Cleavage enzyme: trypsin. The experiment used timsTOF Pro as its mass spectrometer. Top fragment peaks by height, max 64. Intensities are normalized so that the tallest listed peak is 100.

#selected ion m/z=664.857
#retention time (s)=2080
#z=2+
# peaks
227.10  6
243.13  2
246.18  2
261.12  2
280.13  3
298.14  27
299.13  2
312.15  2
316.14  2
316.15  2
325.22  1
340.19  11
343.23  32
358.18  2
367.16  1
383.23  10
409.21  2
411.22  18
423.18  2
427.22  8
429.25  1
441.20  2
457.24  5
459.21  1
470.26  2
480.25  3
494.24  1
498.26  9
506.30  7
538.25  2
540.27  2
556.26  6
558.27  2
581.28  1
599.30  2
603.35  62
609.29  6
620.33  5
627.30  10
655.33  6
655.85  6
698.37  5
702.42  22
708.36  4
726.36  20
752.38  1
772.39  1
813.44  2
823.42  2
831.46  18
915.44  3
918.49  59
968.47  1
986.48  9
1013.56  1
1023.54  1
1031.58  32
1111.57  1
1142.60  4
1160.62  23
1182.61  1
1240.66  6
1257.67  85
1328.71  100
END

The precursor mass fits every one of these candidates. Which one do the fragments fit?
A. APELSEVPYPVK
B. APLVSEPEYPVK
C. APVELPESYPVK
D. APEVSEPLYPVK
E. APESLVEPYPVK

A - APELSEVPYPVK. b and y ions matched to peaks: 18 for A, 8 for B, 8 for C, 10 for D and 14 for E.

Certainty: confident
Assignments: y2+ +VK (246.18); y3+ +P (343.23); y4+ +Y (506.30); y5+ +P (603.35); y6+ +V (702.42); y7+ +E (831.46); y8+ +S (918.49); y9+ +L (1031.58); y10+ +E (1160.62); y11+ +P (1257.67); b3+ +APE (298.14); b4+ +L (411.22); b5+ +S (498.26); b6+ +E (627.30); b7+ +V (726.36); b8+ +P (823.42); b9+ +Y (986.48); b11+ +PV (1182.61); y3-H2O+ (325.22); y7-H2O+ (813.44); y9-H2O+ (1013.56); y10-H2O+ (1142.60); y11-H2O++ (620.33); b3-H2O+ (280.13); b5-H2O+ (480.25); b6-H2O+ (609.29); b7-H2O+ (708.36); b9-H2O+ (968.47); a4+ (383.23); a5+ (470.26); a6+ (599.30); a7+ (698.37); prec-H2O++ (655.85); prec+ (1328.71); int. PE (227.10); int. EL (243.13); int. PY (261.12); int. SEV (316.15); int. PEL (340.19); int. PYP (358.18); int. PELS (427.22); int. VPYP (457.24); int. ELSE (459.21); int. PELSE (556.26); int. PELSEV (655.33)